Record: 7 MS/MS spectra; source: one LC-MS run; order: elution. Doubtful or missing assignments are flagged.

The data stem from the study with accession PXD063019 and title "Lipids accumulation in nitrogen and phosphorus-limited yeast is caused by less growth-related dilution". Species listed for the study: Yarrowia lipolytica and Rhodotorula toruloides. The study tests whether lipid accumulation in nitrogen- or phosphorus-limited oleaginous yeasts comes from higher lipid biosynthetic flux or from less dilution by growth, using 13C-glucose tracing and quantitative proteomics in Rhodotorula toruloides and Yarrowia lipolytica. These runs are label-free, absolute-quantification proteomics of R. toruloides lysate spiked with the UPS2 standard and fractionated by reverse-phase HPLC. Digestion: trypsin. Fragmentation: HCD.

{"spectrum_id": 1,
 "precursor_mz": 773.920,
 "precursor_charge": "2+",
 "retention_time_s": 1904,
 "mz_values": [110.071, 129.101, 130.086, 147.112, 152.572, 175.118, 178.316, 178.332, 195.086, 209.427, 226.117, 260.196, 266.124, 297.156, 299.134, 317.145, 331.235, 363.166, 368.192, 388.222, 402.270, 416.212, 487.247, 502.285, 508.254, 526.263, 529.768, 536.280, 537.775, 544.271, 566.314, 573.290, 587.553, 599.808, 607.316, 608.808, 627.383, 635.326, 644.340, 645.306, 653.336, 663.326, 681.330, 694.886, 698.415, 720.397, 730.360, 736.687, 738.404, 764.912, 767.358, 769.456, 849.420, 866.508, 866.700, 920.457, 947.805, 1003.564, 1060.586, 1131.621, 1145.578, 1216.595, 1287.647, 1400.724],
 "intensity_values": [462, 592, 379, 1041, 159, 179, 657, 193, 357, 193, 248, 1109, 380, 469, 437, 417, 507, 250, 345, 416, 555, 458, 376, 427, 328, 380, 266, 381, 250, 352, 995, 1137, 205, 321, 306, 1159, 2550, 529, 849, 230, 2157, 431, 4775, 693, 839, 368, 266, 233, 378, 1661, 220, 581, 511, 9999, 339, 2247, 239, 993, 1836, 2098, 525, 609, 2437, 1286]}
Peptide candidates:
* ASTGVAGHPAAPGAAALK | 99%
Protein match: BY PROTMAP: gi|647401328|emb|CDR47500.1| RHTO0S14e04324g1_1 [Rhodosporidium toruloides] (FGENESH: predicted gene_2.675, A0A0K3CAS6)
Identified fragments: y10 = 866.508, b8 = 681.330, y7 = 627.383, b16 = 1287.647, b11 = 920.457, a8 = 653.336, y13 = 1131.621, y12 = 1060.586, precursor-H2O²⁺ = 764.912, b17 = 1400.724, b15²⁺ = 608.808, b14²⁺ = 573.290, y2 = 260.196, y1 = 147.112, y13²⁺ = 566.314, y11 = 1003.564, y8 = 698.415, y16²⁺ = 694.886, b15 = 1216.595, y1-H2O = 129.101, y9 = 769.456, y4 = 402.270, b16-H2O²⁺ = 635.326, b14 = 1145.578, b10 = 849.420, y3 = 331.235, internal AAPG = 297.156, immonium H = 110.071, b5 = 416.212, b4-H2O = 299.134, b8-H2O = 663.326, y11²⁺ = 502.285, b4 = 317.145, b7-H2O = 526.263, internal AGH = 266.124, y1-NH3 = 130.086, y17²⁺ = 738.404, b6 = 487.247, internal GH = 195.086, b7 = 544.271, internal PGAAA = 368.192, b15-H2O²⁺ = 599.808, b13²⁺ = 537.775, internal APG = 226.117

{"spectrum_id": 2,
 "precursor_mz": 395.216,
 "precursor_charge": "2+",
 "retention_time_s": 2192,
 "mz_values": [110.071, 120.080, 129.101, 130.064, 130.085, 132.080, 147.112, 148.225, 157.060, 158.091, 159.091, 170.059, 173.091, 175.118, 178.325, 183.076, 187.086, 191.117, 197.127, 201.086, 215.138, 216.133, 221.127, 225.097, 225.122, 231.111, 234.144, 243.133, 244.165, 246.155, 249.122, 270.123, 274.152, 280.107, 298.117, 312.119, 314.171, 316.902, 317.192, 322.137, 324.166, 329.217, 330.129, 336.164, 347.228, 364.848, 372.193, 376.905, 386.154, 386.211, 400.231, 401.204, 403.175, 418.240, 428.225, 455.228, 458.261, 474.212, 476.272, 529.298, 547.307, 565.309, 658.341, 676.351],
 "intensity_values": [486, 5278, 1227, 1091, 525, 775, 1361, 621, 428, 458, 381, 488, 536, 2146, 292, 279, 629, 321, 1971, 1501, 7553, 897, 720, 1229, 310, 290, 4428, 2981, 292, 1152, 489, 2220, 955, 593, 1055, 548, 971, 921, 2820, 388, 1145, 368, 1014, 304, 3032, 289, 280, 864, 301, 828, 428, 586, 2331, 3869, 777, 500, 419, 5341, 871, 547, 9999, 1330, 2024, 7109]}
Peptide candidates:
* ELFT[Dehydrated]AAR | 30%
* E[Dehydrated]LFTAAR | 15%
The site of the modification is ambiguous.
Identified fragments under the best match: a2 = 215.138, immonium F = 120.080, b2 = 243.133, y3 = 317.192, y1 = 175.118, y2 = 246.155, y5²⁺ = 274.152, precursor-H2O²⁺ = 386.211, b4-H2O = 455.228, y1-NH3 = 158.091, y4 = 400.231, b2-H2O = 225.122, b3-H2O = 372.193

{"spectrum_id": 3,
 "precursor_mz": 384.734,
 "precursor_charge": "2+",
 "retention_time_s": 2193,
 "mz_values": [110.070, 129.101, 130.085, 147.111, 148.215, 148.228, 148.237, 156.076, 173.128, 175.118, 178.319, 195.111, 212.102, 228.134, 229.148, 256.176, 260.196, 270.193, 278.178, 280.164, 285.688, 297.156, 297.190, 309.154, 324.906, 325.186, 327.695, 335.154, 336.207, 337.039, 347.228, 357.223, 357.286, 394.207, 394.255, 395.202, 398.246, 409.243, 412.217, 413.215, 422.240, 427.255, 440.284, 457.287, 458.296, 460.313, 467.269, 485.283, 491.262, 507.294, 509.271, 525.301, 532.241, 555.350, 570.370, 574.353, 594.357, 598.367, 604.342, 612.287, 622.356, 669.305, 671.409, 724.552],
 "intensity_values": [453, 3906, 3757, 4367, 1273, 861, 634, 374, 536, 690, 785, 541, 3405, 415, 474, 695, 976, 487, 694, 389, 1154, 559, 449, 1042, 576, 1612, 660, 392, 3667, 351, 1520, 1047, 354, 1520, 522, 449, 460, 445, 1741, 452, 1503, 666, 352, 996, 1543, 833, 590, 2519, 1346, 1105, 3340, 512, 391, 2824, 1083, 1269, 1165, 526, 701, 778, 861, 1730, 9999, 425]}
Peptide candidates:
* PPNISIK | 99%
Identified fragments: y6 = 671.409, y1 = 147.111, y1-H2O = 129.101, y1-NH3 = 130.085, y6²⁺ = 336.207, internal PN = 212.102, b5 = 509.271, internal PNIS = 412.217, internal PNI = 325.186, y3 = 347.228, b4 = 422.240, b5-H2O = 491.262, y5 = 574.353, a6 = 594.357, b3 = 309.154, y2 = 260.196, b6 = 622.356, y4 = 460.313, b6-H2O = 604.342, y6-NH3²⁺ = 327.695, b2 = 195.111, internal PNISI = 525.301, internal NI = 228.134

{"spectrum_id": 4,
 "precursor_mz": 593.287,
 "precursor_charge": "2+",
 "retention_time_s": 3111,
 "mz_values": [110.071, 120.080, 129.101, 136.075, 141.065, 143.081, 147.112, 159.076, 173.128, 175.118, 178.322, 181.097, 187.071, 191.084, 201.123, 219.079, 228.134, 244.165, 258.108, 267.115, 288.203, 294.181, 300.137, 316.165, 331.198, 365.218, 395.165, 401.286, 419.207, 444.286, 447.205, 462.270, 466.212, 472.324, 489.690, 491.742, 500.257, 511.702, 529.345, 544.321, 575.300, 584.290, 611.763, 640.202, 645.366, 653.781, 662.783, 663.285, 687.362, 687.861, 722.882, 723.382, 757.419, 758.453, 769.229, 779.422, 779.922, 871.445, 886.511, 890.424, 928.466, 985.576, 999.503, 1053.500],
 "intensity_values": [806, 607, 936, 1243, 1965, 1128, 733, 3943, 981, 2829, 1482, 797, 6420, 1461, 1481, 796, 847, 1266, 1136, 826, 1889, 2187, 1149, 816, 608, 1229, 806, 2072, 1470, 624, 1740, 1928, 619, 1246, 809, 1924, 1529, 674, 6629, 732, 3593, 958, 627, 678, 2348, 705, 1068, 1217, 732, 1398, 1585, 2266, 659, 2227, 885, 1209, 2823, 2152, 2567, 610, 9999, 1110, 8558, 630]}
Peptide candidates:
* GEAGD[Dehydrated]NMGALLR | 85%
Identified fragments: y9 = 928.466, y10 = 999.503, y5 = 529.345, b2 = 187.071, a2 = 159.076, y1 = 175.118, y8 = 871.445, y3 = 401.286, y10-NH3²⁺ = 491.742, y2 = 288.203, y10²⁺ = 500.257, y4 = 472.324, b3 = 258.108, b7-NH3 = 640.202

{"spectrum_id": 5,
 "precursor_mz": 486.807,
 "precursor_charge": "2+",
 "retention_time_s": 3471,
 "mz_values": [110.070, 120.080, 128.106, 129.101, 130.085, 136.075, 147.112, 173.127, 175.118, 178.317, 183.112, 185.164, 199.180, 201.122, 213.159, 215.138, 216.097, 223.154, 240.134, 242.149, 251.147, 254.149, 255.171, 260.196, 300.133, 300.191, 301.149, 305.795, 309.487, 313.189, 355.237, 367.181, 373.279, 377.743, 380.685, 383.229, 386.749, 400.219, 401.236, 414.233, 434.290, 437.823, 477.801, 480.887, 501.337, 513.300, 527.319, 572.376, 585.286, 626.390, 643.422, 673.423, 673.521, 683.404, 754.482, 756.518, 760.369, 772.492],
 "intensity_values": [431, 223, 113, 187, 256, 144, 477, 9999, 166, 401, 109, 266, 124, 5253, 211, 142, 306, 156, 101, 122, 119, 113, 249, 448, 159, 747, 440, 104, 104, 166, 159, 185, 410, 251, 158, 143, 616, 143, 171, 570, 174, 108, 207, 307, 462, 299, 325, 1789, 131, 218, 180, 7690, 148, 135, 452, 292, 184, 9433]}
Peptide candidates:
* SLVTAQLLK | 99%
Identified fragments: a2 = 173.127, y7 = 772.492, y6 = 673.423, b2 = 201.122, y5 = 572.376, b3 = 300.191, y7²⁺ = 386.749, internal TAQL = 414.233, y1 = 147.112, y4 = 501.337, y7-H2O = 754.482, y2 = 260.196, internal TAQ = 301.149, y3 = 373.279, internal LV-CO = 185.164, y1-NH3 = 130.085, y7-H2O²⁺ = 377.743, internal LV = 213.159, precursor-H2O²⁺ = 477.801, y1-H2O = 129.101, y8-H2O²⁺ = 434.290, b4 = 401.236, internal AQL = 313.189, b4-H2O = 383.229, internal VTAQ = 400.219, internal QL = 242.149, b2-H2O = 183.112

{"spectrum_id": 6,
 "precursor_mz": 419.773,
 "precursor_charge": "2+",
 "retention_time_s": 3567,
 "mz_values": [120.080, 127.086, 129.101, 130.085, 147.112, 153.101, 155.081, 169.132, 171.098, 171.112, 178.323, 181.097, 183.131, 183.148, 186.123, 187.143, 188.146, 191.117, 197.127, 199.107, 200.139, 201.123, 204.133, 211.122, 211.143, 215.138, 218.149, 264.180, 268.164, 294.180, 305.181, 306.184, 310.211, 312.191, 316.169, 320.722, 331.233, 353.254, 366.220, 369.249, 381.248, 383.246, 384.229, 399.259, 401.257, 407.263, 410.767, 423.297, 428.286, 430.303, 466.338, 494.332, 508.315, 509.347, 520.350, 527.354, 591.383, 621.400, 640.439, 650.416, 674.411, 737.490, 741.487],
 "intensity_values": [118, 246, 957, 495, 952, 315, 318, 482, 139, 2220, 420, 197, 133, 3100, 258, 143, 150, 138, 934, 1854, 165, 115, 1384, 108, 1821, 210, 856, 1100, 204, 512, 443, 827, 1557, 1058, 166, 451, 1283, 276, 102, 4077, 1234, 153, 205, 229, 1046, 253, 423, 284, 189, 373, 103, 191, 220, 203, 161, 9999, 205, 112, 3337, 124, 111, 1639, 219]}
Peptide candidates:
* TPLPVLAK | 99%
Identified fragments: y5 = 527.354, y7²⁺ = 369.249, y6 = 640.439, internal PL-CO = 183.148, a2 = 171.112, b2 = 199.107, internal PL = 211.143, y7 = 737.490, internal LPV = 310.211, y3 = 331.233, internal PVLA = 381.248, y5²⁺ = 264.180, b3 = 312.191, y1-H2O = 129.101, y1 = 147.112, internal PV = 197.127, y2 = 218.149, b3-H2O = 294.180, y1-NH3 = 130.085, internal PV-CO = 169.132, y6²⁺ = 320.722, precursor-H2O²⁺ = 410.767, y4 = 430.303, internal LPVL = 423.297, internal PLPV = 407.263, b5 = 508.315, internal PLPVLA = 591.383, b2-H2O = 181.097, y2-H2O = 200.139, internal PLPVL = 520.350, y2-NH3 = 201.123, b6 = 621.400

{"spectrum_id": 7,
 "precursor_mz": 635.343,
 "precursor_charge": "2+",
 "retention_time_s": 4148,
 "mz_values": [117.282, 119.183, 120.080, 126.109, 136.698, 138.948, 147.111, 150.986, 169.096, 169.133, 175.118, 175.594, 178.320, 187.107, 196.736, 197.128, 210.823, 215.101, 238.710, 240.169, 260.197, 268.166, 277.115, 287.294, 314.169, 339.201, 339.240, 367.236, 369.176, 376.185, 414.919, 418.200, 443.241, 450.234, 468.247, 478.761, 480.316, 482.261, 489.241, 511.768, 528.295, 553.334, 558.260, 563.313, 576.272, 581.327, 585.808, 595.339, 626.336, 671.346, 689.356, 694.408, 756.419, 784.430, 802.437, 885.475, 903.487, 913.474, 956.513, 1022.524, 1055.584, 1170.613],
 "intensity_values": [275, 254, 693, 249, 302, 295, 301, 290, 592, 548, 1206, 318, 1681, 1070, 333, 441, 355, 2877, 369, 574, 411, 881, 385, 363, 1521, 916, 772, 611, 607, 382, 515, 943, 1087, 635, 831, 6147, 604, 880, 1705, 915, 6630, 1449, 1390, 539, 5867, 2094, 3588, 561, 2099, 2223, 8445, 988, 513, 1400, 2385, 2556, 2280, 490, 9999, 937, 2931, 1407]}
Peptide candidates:
* VDVAT[Dehydrated]ILSAGADR | 90%
Identified fragments: y10 = 956.513, y7 = 689.356, y11²⁺ = 528.295, y10²⁺ = 478.761, y6 = 576.272, y12²⁺ = 585.808, y11 = 1055.584, b2 = 215.101, y9 = 885.475, y8 = 802.437, y7-H2O = 671.346, precursor-H2O²⁺ = 626.336, b6 = 581.327, y5 = 489.241, b3 = 314.169, a6 = 553.334, y12 = 1170.613, y8-H2O = 784.430, y6-H2O = 558.260, y1 = 175.118, y9²⁺ = 443.241, a2 = 187.107, b7 = 694.408, y4 = 418.200, internal AT[Dehydrated]I = 268.166, b5 = 468.247, b5-H2O = 450.234, internal VAT[Dehydrated]I = 367.236, internal DVAT[Dehydrated] = 369.176, internal T[Dehydrated]I-CO = 169.133, b6-H2O = 563.313, internal T[Dehydrated]I = 197.128